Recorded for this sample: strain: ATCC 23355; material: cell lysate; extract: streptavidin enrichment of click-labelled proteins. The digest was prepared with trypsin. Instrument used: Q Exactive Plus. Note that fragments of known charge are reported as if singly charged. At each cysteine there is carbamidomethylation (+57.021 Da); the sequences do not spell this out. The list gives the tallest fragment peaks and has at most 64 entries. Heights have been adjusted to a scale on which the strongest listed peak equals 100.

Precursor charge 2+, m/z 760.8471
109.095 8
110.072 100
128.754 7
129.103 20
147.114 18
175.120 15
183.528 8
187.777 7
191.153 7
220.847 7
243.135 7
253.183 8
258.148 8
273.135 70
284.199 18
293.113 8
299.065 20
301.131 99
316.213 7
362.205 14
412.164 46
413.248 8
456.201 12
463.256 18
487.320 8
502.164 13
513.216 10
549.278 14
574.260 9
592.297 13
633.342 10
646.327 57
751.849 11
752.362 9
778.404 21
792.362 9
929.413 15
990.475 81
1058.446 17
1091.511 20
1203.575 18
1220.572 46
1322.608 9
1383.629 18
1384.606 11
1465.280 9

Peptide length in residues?
Residue count: 13.

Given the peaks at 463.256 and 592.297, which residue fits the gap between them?
Observed 129.041, residue mass 129.043, matched to glutamate (E).

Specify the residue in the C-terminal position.
It is lysine (K).

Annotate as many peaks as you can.
110.07 imm(H), 301.13 b2, 990.48 y9, 273.14 a2, 1220.57 y11, 412.16 b3-18, 778.40 y7, 129.10 y1-18, 1091.51 y10, 463.26 y4, 147.11 y1, 1383.63 y12, 1058.45 b9, 929.41 b8, 362.21 y3, 592.30 y5, 456.20 b8-18^2, 751.85 prec-18^2, 513.22 b4-18, 293.11 internal YE, 258.15 y2-17

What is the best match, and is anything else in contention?
1. HYETPDSVETSQK (0.99)

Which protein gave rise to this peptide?
Inositol-1-monophosphatase (suhB, A0A377LXC0), residues 26 to 38 (not unique: other genes encoding it, 3).

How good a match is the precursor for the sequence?
Calculated m/z 760.8468 implies an error of +0.4 ppm.